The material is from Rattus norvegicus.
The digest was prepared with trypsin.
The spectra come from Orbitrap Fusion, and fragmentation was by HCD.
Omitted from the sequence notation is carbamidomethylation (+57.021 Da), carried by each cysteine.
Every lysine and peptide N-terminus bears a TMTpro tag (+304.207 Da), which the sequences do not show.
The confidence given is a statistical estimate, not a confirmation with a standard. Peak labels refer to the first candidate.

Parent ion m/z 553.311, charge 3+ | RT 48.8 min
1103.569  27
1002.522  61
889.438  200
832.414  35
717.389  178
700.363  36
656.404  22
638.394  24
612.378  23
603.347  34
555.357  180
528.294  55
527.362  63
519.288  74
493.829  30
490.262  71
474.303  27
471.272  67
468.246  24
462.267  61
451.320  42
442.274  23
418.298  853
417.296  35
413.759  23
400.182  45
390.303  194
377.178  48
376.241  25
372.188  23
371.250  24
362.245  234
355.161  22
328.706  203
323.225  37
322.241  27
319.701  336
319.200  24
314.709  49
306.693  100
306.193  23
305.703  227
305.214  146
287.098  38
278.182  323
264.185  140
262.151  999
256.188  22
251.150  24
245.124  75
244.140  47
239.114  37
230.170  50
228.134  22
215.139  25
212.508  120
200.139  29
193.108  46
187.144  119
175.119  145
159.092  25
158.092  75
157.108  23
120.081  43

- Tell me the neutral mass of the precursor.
  Subtract 1.00728 from the m/z and multiply the result by 3: 1656.911 Da.

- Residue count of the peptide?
  12 residues.

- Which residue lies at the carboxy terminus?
  Arginine [R].

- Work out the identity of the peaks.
  m/z 175.119: y1
m/z 262.151: y2
m/z 377.178: y3
m/z 490.262: y4
m/z 603.347: y5
m/z 717.389: y6
m/z 832.414: y7
m/z 889.438: y8
m/z 1002.522: y9
m/z 1103.569: y10
m/z 418.298: b1
m/z 555.357: b2
m/z 278.182: b2(2+)
m/z 656.404: b3
m/z 328.706: b3(2+)
m/z 413.759: b5(2+)
m/z 471.272: b6(2+)
m/z 528.294: b7(2+)
m/z 157.108: y1-H2O
m/z 158.092: y1-NH3
m/z 244.140: y2-H2O
m/z 245.124: y2-NH3
m/z 700.363: y6-NH3
m/z 638.394: b3-H2O
m/z 319.701: b3-H2O(2+)
m/z 376.241: b4-H2O(2+)
m/z 462.267: b6-H2O(2+)
m/z 519.288: b7-H2O(2+)
m/z 390.303: a1
m/z 527.362: a2
m/z 187.144: internal TL-CO
m/z 200.139: internal NL-CO
m/z 215.139: internal TL
m/z 228.134: internal NL
m/z 239.114: internal HT
m/z 287.098: internal GDN
m/z 400.182: internal LGDN
m/z 305.214: whole tag

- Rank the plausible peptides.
  LHTLGDNLLDSR
P(correct): 99%

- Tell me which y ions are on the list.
  y1, y2, y3, y4, y5, y6, y7, y8, y9 and y10.

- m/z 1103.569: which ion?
  The ion y10 gives the peak at m/z 1103.569; it corresponds to the last 10 residues (TLGDNLLDSR), charge 1+.